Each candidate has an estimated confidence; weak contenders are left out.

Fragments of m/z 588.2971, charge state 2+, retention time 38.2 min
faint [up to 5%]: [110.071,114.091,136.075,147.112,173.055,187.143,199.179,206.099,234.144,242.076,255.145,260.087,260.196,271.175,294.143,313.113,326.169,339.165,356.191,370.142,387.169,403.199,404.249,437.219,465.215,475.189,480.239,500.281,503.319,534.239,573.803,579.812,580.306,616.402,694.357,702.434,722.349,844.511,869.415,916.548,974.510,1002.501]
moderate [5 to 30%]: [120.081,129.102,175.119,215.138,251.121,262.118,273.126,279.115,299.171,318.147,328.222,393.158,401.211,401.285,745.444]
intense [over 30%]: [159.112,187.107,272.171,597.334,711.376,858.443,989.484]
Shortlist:
1) SVMFNPVEPR (high)
Mods: none | Chemical formula: C52H82N14O15S | Calculated monoisotopic mass: 1174.5805 Da | Precursor mass error: -0.7 ppm | Share of listed intensity explained: 76% | Bond coverage: 8 of 9 | Stretches of unproven order: S1-V2
Assigned peaks: 175.119 y1 +R; 272.171 y2 +P; 401.211 y3 +E; 500.281 y4 +V; 597.334 y5 +P; 299.171 y5++; 711.376 y6 +N; 356.191 y6++; 858.443 y7 +F; 989.484 y8 +M; 187.107 b2 +SV; 318.147 b3 +M; 465.215 b4 +F; 255.145 y2-NH3; 580.306 y5-NH3; 694.357 y6-NH3; 159.112 a2; 437.219 a4; 251.121 internal MF-CO; 262.118 internal FN; 279.115 internal MF; 326.169 internal PVE; 393.158 internal MFN; 120.081 F immonium

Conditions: Source species: Homo sapiens. These are HCD spectra.